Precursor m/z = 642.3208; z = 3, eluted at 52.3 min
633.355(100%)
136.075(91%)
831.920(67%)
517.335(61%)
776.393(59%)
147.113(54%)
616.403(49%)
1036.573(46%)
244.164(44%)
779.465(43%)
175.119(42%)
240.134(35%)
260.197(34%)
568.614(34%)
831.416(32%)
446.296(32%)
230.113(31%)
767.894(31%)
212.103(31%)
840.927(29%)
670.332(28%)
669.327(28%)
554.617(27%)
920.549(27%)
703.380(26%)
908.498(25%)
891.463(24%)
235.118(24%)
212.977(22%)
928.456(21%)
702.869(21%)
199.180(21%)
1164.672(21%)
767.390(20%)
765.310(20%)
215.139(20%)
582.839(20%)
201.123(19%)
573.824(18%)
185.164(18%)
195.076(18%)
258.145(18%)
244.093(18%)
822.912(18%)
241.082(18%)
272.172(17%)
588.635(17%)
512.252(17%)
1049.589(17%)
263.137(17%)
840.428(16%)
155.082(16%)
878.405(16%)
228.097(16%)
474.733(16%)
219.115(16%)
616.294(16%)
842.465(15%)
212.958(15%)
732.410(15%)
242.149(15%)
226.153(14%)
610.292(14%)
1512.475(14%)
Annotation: 136.075 -> imm(Y); 147.113 -> y(1); 212.103 -> TQ-H2O internal; 215.139 -> y(4)-NH3^2; 228.097 -> b(3)-H2O; 230.113 -> TQ internal; 240.134 -> EK-H2O internal; 258.145 -> EK internal; 260.197 -> y(2); 263.137 -> YV internal; 446.296 -> y(4); 517.335 -> y(5); 573.824 -> y(11)-H2O^2; 582.839 -> y(11)^2; 616.403 -> y(6); 702.869 -> y(13)-H2O^2; 767.390 -> y(14)-H2O^2; 767.894 -> y(14)-NH3^2; 776.393 -> y(14)^2; 779.465 -> y(7); 831.416 -> y(15)-H2O^2; 831.920 -> y(15)-NH3^2; 840.428 -> y(15)^2; 840.927 -> y(15)^2 isotope; 908.498 -> y(8); 1036.573 -> y(10); 1164.672 -> y(11)
Candidate: GSTQEEEKGAEYVASVLK
Confidence: 0.99
PTMs: none
Molecular formula: C82H133N21O32
Matched intensity: 53%
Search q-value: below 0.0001
Organism: Bos taurus
Measured neutral mass: 1923.941 Da
Stretches of unproven order: G1-T3, G9-A10, S15-V16

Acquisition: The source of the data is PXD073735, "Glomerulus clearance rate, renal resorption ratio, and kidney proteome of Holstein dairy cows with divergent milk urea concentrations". The biological material was derived from Bos taurus. Conditions of this sample: strain: German Holstein; material: kidney cortex and medulla; medium: total mixed ration, 15% crude protein. Protease used: trypsin. Instrument for these spectra: Q Exactive HF.